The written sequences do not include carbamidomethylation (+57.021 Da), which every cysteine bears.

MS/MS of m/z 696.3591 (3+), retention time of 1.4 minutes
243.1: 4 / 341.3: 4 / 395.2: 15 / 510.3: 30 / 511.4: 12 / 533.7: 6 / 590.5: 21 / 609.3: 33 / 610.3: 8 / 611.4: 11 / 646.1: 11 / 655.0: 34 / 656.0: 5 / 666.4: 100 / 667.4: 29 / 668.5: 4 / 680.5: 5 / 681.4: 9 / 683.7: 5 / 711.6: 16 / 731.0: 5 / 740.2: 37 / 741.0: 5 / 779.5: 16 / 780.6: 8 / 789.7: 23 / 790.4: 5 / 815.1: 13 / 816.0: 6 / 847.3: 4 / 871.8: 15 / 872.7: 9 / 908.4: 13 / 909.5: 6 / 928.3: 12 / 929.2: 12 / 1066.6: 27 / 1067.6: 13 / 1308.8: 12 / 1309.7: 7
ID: LAGLQTNPDGVLELGVDYGR, probability 90%
Molecular formula: C91H147N25O31 | Monoisotopic mass: 2086.0695 Da | Precursor error: -6.7 ppm | Intensity explained: 80% | Measured neutral mass: 2086.055 Da
Assigned peaks:
395.2  y3
510.3  y4
511.4  y4 isotope
533.7  b11++
590.5  b12++
609.3  y5
610.3  y5 isotope
655.0  b13++
666.4  y6
667.4  y6 isotope
680.5  b7-H2O
681.4  b7-NH3
711.6  b14++
731.0  b15-H2O++
740.2  b15++
779.5  y7
789.7  b16++
908.4  y8
909.5  y8 isotope
928.3  b18++
1066.6  b11
1067.6  b11 isotope
1308.8  b13
1309.7  b13 isotope

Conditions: The peptides result from digestion with trypsin. Instrument of acquisition: LTQ Orbitrap Velos. Fragment tolerance: 0.5 m/z.